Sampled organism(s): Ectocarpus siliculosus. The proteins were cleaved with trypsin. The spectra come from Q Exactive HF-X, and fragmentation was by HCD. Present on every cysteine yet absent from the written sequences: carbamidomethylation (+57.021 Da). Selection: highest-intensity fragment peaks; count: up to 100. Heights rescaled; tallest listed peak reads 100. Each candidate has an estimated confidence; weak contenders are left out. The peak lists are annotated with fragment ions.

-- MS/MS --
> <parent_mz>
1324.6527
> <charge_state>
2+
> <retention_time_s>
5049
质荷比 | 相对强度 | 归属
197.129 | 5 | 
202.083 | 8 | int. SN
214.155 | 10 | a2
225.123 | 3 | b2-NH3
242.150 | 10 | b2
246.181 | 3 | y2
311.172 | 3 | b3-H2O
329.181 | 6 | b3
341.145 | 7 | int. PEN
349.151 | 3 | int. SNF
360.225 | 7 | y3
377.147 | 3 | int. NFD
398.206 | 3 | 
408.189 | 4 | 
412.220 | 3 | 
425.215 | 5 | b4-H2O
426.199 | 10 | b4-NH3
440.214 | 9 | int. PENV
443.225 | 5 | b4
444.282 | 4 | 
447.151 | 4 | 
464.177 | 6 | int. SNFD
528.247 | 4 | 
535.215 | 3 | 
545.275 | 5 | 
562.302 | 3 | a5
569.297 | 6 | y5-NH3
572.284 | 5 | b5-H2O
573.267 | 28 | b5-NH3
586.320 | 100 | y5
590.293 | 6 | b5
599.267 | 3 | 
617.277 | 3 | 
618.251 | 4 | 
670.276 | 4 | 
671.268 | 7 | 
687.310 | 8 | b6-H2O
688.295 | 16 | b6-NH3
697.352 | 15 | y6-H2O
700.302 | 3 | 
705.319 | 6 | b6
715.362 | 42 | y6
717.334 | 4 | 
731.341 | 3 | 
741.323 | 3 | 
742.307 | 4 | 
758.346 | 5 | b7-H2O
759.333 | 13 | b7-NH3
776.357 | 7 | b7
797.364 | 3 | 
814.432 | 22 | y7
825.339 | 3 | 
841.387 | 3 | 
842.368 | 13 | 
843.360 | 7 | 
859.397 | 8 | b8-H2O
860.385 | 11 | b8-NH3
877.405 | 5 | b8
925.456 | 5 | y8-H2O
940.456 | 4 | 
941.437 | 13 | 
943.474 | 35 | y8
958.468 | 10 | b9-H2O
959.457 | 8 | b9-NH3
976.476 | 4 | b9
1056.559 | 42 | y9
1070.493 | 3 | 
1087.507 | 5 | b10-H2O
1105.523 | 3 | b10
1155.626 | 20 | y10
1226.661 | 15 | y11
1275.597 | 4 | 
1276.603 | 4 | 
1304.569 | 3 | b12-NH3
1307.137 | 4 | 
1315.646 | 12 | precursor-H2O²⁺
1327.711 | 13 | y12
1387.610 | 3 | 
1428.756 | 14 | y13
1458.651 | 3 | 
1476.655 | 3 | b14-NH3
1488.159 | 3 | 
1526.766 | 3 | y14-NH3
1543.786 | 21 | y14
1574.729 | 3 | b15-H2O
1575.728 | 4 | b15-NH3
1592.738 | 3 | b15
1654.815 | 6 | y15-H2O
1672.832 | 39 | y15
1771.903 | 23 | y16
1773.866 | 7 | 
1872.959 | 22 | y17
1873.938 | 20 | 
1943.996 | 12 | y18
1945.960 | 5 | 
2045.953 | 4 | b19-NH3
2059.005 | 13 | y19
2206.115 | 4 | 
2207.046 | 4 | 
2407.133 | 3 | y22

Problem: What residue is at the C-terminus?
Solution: K (lysine).

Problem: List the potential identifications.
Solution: QLSNFDATVEDTTAVLEVEPENVK (prob. 99%)

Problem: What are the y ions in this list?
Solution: y2, y3, y5, y6, y7, y8, y9, y10, y11, y12, y13, y14, y15, y16, y17, y18, y19 and y22.

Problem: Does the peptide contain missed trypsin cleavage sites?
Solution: None present.